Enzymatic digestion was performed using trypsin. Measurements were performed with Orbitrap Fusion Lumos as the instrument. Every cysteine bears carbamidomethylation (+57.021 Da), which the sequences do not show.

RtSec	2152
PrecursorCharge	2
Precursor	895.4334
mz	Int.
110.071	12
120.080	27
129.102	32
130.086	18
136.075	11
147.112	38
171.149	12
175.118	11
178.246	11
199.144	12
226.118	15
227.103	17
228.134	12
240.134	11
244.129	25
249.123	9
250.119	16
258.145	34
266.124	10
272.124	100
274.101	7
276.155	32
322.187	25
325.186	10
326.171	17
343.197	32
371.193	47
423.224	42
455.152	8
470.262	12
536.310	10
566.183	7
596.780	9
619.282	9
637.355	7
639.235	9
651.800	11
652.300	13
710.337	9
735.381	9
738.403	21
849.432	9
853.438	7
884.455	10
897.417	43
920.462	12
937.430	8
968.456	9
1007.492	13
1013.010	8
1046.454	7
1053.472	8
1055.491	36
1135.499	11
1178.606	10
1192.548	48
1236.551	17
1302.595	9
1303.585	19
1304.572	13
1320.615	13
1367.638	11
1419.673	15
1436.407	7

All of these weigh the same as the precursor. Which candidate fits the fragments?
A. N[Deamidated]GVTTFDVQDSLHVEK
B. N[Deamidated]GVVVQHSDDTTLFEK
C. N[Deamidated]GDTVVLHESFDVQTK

B, namely N[Deamidated]GVVVQHSDDTTLFEK. Counting the matched b and y ions gives 3 for A, 20 for B and 2 for C.

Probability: 98%
Assignments:
y1: 147.112
y2: 276.155
y3: 423.224
y4: 536.310
y5: 637.355
y6: 738.403
y7: 853.438
y8: 968.456
y9: 1055.491
y10: 1192.548
y10++: 596.780
y11: 1320.615
y12: 1419.673
y12++: 710.337
b3: 272.124
b4: 371.193
b5: 470.262
b7: 735.381
b9: 937.430
b13: 1367.638
y1-H2O: 129.102
y1-NH3: 130.086
y2-H2O: 258.145
y11-H2O: 1302.595
y11-NH3: 1303.585
y11-H2O++: 651.800
y11-NH3++: 652.300
b11-H2O: 1135.499
b12-H2O: 1236.551
a3: 244.129
a4: 343.197
int VV-CO: 171.149
int VV: 199.144
int VQ: 228.134
int QH: 266.124
int HSDD: 455.152
imm(H): 110.071
imm(F): 120.080